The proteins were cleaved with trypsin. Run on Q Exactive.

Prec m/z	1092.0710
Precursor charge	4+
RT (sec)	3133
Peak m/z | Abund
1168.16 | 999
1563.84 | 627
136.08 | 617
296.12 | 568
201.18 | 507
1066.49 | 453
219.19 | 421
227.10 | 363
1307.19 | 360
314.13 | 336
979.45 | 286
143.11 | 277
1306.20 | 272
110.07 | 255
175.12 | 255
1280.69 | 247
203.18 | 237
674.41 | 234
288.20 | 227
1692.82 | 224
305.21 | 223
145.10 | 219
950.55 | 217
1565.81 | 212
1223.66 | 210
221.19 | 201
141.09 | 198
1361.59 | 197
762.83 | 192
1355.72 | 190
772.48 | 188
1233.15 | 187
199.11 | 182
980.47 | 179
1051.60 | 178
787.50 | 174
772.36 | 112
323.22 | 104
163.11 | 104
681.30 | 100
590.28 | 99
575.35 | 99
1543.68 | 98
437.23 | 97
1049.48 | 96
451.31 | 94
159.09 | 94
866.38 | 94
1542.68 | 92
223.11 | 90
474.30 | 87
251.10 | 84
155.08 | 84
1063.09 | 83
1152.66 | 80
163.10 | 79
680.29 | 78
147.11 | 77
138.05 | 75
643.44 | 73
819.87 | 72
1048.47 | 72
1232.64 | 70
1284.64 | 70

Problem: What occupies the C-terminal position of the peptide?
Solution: R = arginine.

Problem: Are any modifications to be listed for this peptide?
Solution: Yes, list an iTRAQ 8-plex tag on K20.

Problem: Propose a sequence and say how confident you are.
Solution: WLHGNEELSPESYLVFEPLK[+304.2054]EPGEGATTYLVTSVLR
ID confidence: almost certain

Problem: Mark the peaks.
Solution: 110.07 [imm. H]; 136.08 [imm. Y]; 155.08 [internal PG]; 159.09 [imm. W]; 175.12 [y1]; 199.11 [internal PE-CO]; 223.11 [internal SY-CO]; 227.10 [internal PE]; 251.10 [internal SY]; 288.20 [y2]; 296.12 [internal SPE-H2O]; 305.21 [cleaved tag]; 314.13 [internal SPE]; 437.23 [b3]; 474.30 [y4]; 575.35 [y5]; 590.28 [b5-H2O]; 643.44 [internal PLK[+304.2054]]; 674.41 [y6]; 681.30 [b12-H2O++]; 762.83 [b13-H2O++]; 772.48 [internal EPLK[+304.2054]]; 787.50 [y7]; 819.87 [b14-NH3++]; 866.38 [b7]; 950.55 [y8]; 979.45 [b8]; 1048.47 [b9-H2O]; 1051.60 [y9]; 1063.09 [y17++]; 1066.49 [b9]; 1152.66 [y10]; 1168.16 [y19++]; 1223.66 [y20-H2O++]; 1306.20 [y21++]; 1361.59 [b12-H2O]; 1542.68 [b13]; 1543.68 [b13 isotope]; 1563.84 [y15]